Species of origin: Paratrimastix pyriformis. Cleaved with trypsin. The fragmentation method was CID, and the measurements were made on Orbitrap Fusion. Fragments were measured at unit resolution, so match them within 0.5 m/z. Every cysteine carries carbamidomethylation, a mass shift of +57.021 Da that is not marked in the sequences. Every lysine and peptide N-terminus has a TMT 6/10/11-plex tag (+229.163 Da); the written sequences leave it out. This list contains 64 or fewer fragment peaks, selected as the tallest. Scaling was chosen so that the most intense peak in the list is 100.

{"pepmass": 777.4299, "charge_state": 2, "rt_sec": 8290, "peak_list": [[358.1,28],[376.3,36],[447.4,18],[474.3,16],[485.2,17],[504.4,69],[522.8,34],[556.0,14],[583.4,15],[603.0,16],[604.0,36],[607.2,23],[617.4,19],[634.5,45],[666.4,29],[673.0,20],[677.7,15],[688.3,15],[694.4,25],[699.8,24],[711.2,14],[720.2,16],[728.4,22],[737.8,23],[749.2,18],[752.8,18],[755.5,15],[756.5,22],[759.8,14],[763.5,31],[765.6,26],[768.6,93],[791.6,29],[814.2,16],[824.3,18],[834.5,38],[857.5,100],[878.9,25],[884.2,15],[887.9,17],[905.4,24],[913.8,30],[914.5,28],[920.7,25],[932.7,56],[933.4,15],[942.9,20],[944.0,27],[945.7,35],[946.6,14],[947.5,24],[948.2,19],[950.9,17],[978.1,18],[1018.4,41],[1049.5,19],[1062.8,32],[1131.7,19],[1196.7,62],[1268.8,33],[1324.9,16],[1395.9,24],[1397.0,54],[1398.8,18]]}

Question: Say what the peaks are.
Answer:
- 791.6: y7
- 920.7: y8
- 1049.5: y9
- 1196.7: y10
- 634.5: b3
- 763.5: b4
- 834.5: b5
- 947.5: b6
- 1131.7: b8
- 617.4: b3-NH3
- 768.6: precursor-H2O(2+)

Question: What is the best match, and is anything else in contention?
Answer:
1) QFEEAIALFTR (prob. 99%)

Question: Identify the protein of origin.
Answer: Peptidase c14 caspase catalytic subunit p20 (PAPYR_9199, A0ABQ8U8X9), residues 89 to 99.

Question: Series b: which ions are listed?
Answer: b3, b4, b5, b6 and b8.